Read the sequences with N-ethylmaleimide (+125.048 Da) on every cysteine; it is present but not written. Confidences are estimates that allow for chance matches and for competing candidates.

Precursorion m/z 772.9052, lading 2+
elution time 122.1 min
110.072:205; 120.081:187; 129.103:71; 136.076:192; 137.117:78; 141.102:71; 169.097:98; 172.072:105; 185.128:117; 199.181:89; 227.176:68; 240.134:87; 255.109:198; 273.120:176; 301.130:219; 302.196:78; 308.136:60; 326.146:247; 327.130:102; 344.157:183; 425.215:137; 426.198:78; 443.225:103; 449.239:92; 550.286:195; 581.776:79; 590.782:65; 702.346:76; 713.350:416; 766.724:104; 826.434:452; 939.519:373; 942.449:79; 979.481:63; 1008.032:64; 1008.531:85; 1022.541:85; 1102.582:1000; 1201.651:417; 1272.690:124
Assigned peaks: y1 +R[+10.0083] = 185.128 | y3 +YT = 449.239 | y4 +T = 550.286 | y5 +Y = 713.350 | y6 +L = 826.434 | y7 +L = 939.519 | y8 +Y = 1102.582 | y9 +V = 1201.651 | y10 +A = 1272.690 | b2 +GN = 172.072 | b3 +T = 273.120 | b4 +A = 344.157 | b5 +V = 443.225 | b3-H2O = 255.109 | b4-H2O = 326.146 | b4-NH3 = 327.130 | b5-H2O = 425.215 | b5-NH3 = 426.198 | b7-NH3 = 702.346 | int LL-CO = 199.181 | int LL = 227.176 | immonium Y = 136.076
Candidate: GNTAVYLLYTYTR[+10.0083]
Match confidence: high
Could also be: none found
Molecular formula: C65[13C]6H107N13[15N]4O21
Mass error: +3.1 ppm
Intensity explained: 74%
Bond coverage: 10 of 12
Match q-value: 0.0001
Source protein: Probable arginine--tRNA ligase, cytoplasmic (ArgRS, Q9VXN4)
Protein positions: 534-546
Protein's organism: Drosophila melanogaster
Order not fixed by the main ion series: G1-N2, Y11-T12

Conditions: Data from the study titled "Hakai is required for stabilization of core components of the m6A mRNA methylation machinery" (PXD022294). Sample origin: Drosophila melanogaster. The peptides result from digestion with trypsin. MS/MS on Q Exactive Plus, fragmentation by HCD.